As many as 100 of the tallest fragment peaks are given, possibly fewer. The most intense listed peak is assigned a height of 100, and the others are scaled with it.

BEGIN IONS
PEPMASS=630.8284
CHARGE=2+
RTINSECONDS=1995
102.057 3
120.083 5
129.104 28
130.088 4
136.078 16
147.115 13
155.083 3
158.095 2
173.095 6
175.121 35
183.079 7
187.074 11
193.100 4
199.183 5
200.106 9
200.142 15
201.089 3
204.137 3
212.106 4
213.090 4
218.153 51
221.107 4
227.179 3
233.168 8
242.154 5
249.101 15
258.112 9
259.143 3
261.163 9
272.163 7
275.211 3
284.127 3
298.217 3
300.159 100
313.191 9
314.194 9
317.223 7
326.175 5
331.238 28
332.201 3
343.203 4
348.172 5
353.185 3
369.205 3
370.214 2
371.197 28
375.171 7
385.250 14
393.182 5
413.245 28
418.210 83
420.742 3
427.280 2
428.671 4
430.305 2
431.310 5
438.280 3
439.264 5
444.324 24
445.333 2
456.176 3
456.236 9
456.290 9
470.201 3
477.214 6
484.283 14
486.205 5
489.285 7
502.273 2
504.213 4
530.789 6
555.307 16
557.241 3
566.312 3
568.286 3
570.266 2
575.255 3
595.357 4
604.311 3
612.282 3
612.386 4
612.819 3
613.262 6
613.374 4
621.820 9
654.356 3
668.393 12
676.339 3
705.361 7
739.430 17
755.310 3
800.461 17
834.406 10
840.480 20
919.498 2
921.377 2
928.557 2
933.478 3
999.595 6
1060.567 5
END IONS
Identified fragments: 175.121 [y1], 369.205 [y2], 456.236 [y3], 555.307 [y4], 668.393 [y5], 739.430 [y6], 370.214 [y6^2], 840.480 [y7], 420.742 [y7^2], 502.273 [y8^2], 1060.567 [y9], 530.789 [y9^2], 201.089 [b2], 258.112 [b3], 158.095 [y1-17], 183.079 [b2-18], 504.213 [b5-18], 575.255 [b6-18], 102.057 [a1], 173.095 [a2], 621.820 [precursor-18^2], 385.250 [internal TAIV], 393.182 [internal AGYT], 136.078 [imm Y]
Possible sequences: {"EAGYTAIVSH[Carbamidomethyl]R": "90%"}
Mods: carbamidomethylation on H10
Molecular formula: C54H85N17O18
Calculated monoisotopic mass: 1259.6258 Da
Precursor error: +13.0 ppm
Backbone bonds with an ion: 9 of 10
Neutral mass: 1259.642 Da
Stretches of unproven order: E1-A2

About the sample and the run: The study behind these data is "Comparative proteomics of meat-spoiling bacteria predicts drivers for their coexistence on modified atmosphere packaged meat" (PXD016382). Protease used: trypsin. The measurements used Q Exactive HF-X as the mass spectrometer and HCD for fragmentation.